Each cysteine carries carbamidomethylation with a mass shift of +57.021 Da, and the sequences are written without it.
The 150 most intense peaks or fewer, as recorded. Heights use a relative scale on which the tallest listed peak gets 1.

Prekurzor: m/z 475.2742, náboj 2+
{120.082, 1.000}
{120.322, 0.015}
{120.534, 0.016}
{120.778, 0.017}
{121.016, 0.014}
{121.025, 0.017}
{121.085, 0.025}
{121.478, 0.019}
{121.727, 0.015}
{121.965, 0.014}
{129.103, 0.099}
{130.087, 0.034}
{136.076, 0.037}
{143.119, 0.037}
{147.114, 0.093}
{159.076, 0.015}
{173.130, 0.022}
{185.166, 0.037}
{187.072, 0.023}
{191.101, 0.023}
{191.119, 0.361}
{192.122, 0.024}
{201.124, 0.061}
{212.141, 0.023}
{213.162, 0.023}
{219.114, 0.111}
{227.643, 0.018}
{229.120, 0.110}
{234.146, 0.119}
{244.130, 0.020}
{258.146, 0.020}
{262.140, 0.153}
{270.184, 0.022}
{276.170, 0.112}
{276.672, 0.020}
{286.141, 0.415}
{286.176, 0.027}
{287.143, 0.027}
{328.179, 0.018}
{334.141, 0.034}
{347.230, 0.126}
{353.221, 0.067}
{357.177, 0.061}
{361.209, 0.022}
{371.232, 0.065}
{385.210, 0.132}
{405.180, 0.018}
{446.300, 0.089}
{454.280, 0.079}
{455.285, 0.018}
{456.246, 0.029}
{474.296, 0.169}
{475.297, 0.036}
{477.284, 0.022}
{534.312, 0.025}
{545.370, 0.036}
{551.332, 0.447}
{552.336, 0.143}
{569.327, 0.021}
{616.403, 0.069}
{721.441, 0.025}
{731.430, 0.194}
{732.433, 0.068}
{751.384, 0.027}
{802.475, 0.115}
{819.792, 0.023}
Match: FADAVVISK
Est. probability: 0.99
Mods: none
Elemental formula: C44H72N10O13
Calculated mass: 948.5280 Da
Precursor error: +6.1 ppm
Intensity explained: 63%
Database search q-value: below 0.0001
Observed mass: 948.534 Da
Order not shown by the fragments: none
Peaks accounted for: 147.114 = y1 | 234.146 = y2 | 347.230 = y3 | 446.300 = y4 | 545.370 = y5 | 616.403 = y6 | 731.430 = y7 | 802.475 = y8 | 219.114 = b2 | 334.141 = b3 | 405.180 = b4 | 129.103 = y1-18 | 130.087 = y1-17 | 191.119 = a2 | 159.076 = internal-AD-28 | 173.130 = internal-IS-28 | 185.166 = internal-VI-28 | 187.072 = internal-AD | 201.124 = internal-IS | 213.162 = internal-VI | 270.184 = internal-AVV | 286.141 = internal-DAV | 357.177 = internal-ADAV | 385.210 = internal-DAVV | 120.082 = immonium F | 192.122 = a2+i | 287.143 = internal-DAV+i | 732.433 = y7+i

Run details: The sample material stems from Arabidopsis thaliana. The sample: strain: Col-0; genotype: wild type; material: seedlings (cotyledons); treatment: lincomycin; time: 6 days after sowing; extract: soluble protein fraction. The proteins had been digested by trypsin. Run on Q Exactive.